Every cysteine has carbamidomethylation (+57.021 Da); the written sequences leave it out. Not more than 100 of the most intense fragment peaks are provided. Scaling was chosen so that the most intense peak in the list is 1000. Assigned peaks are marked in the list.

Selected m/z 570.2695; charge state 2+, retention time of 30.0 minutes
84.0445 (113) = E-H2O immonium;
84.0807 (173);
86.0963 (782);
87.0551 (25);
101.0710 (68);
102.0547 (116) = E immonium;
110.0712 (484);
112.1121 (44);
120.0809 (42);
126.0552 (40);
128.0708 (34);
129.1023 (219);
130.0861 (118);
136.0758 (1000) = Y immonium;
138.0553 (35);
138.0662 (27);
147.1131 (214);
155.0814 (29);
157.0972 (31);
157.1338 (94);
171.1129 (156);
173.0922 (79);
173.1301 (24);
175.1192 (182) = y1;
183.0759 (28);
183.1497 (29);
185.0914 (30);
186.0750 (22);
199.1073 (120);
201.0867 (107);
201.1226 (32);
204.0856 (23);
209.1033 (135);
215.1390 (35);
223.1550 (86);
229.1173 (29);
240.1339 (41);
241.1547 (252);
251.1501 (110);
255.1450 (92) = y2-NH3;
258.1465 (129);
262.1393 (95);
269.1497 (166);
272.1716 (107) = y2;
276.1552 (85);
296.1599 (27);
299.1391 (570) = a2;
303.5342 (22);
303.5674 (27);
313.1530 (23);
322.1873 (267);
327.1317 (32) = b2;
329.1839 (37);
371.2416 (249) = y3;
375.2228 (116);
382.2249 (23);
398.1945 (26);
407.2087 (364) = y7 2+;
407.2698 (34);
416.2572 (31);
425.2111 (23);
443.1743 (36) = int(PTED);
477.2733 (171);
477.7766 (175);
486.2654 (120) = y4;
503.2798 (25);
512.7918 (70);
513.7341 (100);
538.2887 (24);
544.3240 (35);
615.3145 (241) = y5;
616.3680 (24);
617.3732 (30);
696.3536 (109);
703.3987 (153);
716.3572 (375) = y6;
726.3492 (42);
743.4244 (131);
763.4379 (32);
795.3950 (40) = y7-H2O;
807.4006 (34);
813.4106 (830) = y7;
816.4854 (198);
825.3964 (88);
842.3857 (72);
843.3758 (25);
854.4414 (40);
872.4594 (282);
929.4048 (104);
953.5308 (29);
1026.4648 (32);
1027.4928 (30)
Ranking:
* YYPTEDVPR (0.99)
PTMs: none; Elemental formula: C52H74N12O17; Calculated monoisotopic mass: 1138.5295 Da; Mass error: -4.4 ppm; Intensity explained: 39%; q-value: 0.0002; From protein: Large ribosomal subunit protein eL6 (RPL6, Q02878); Location: 115-123

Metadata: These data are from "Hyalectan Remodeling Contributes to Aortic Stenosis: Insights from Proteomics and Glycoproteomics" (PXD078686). organism=Homo sapiens. Sample details: material: aortic valve leaflet; extract: 4 M guanidine hydrochloride extract (core matrisome), deglycosylated. The digesting enzyme was trypsin. Instrument and fragmentation method: Q Exactive HF, HCD.